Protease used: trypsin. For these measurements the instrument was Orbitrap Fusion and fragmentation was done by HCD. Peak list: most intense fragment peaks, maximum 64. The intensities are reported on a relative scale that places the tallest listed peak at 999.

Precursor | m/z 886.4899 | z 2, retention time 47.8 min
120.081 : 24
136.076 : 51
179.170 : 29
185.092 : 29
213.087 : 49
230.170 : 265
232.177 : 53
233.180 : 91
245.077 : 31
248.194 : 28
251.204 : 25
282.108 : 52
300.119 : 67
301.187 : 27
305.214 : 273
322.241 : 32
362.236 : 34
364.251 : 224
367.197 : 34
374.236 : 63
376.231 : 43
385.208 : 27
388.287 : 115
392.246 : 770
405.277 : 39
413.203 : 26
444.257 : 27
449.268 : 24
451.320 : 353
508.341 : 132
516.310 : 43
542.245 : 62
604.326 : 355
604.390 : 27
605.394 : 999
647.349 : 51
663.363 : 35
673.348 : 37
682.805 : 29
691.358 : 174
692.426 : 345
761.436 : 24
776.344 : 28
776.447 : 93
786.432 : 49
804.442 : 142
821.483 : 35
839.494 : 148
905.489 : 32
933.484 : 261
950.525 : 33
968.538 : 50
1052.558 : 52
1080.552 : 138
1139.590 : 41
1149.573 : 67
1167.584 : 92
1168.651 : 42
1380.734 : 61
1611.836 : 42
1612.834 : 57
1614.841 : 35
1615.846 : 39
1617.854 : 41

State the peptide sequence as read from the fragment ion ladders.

The precursor, m/z 886.4899 with charge state 2+, has neutral mass 1770.965 Da.

The y series is read from the C-terminus and starts from water plus a proton (19.018):
y1 451.320: +432.302 = K(+304.21)
y2 508.341: +57.021 = G
y3 605.394: +97.053 = P
y4 692.426: +87.032 = S
y5 839.494: +147.068 = F
y6 968.538: +129.044 = E
y8 1168.651: +200.113 = a gap that may be L/I + S, or T + V (this step gives no order)
y10 1380.734: +212.083 = a gap that may be D + P (this step gives no order)
From the last y ion to the intact peptide (MH+): 391.24 = S with the terminal +304.21

b series, reading in from the N-terminus, initial value a proton (1.007):
b1 392.246: +391.239 = S with the terminal +304.21
b3 604.326: +212.080 = a gap that may be D + P (this step gives no order)
b4 691.358: +87.032 = S
b5 804.442: +113.084 = L/I
b6 933.484: +129.042 = E
b7 1080.552: +147.068 = F
b8 1167.584: +87.032 = S
What remains between the final b ion and the whole peptide (MH+, less water)? 586.38 = an open gap

The steps fix [+304.2071]-S(212.080 Da)SLEFSPGK[+304.2071], where a mass stands for residues that they leave open. Any L could be I.

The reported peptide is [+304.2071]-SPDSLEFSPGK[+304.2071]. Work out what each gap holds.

Gap 212.080 -> PD (212.080)
Whole peptide: calculated 1770.965 Da, measured 1770.965.

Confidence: near certain, 99%
Peaks accounted for: Imm-F 120.08 | internal SP 185.09 | internal PD 213.09 | internal PDS-H2O 282.11 | internal PDS 300.12 | whole tag 305.21 | a1 364.25 | b1 392.25 | internal PDSL 413.20 | y1 451.32 | y2 508.34 | internal PDSLE 542.25 | b3 604.33 | y3 605.39 | a4 663.36 | b4-H2O 673.35 | b4 691.36 | y4 692.43 | a5 776.45 | b5-H2O 786.43 | b5 804.44 | y5-H2O 821.48 | y5 839.49 | a6 905.49 | b6 933.48 | y6-H2O 950.53 | y6 968.54 | a7 1052.56 | b7 1080.55 | a8 1139.59 | b8-H2O 1149.57 | b8 1167.58 | y8 1168.65 | y10 1380.73